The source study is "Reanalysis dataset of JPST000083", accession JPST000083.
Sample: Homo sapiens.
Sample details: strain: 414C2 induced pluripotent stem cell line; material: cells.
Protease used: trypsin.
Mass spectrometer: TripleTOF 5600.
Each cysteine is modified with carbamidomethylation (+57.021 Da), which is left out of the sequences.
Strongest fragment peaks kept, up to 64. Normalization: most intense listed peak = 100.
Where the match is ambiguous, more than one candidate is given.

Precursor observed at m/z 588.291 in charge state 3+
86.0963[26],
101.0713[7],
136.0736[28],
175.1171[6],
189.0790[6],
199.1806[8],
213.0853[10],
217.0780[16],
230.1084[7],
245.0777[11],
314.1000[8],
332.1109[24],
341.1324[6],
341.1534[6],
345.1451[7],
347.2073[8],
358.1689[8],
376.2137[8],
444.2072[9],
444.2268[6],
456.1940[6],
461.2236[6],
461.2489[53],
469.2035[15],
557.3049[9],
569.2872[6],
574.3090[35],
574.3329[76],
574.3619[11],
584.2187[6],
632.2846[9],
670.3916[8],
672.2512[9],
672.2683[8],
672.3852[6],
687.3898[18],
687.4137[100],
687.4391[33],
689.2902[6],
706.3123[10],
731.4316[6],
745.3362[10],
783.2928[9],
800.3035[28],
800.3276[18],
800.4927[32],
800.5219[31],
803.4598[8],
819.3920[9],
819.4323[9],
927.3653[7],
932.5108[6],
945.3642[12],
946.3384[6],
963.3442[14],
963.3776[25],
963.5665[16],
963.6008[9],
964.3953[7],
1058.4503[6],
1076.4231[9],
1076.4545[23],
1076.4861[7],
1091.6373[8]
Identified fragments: 86.0963 [immonium L/I], 101.0713 [immonium Q], 136.0736 [immonium Y], 175.1171 [y1], 217.0780 [b2], 245.0777 [internal ED], 314.1000 [b3-H2O], 332.1109 [b3], 347.2073 [y3], 444.2268 [y4-NH3], 461.2489 [y4], 469.2035 [internal PDQQ], 557.3049 [y5-NH3], 574.3329 [y5], 670.3916 [y6-NH3], 672.2512 [b6], 687.4137 [y6], 783.2928 [b7-NH3], 800.3035 [b7], 800.4927 [y7], 945.3642 [b8-H2O], 946.3384 [b8-NH3], 963.3776 [b8], 963.5665 [y8], 1058.4503 [b9-H2O], 1076.4545 [b9], 1091.6373 [y9]
Potential peptides:
  SEDPDQQYLILNTAR: very strong
Modifications: none
Elemental formula: C75H119N21O28
Explained intensity: 60%
Cleavages seen: 10 of 14
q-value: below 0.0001
From protein: Vacuolar protein sorting-associated protein 35 (VPS35, Q96QK1)
Position in protein: 500-514
Species: Homo sapiens
Order not fixed by the main ion series: S1-E2, P4-Q6, T13-A14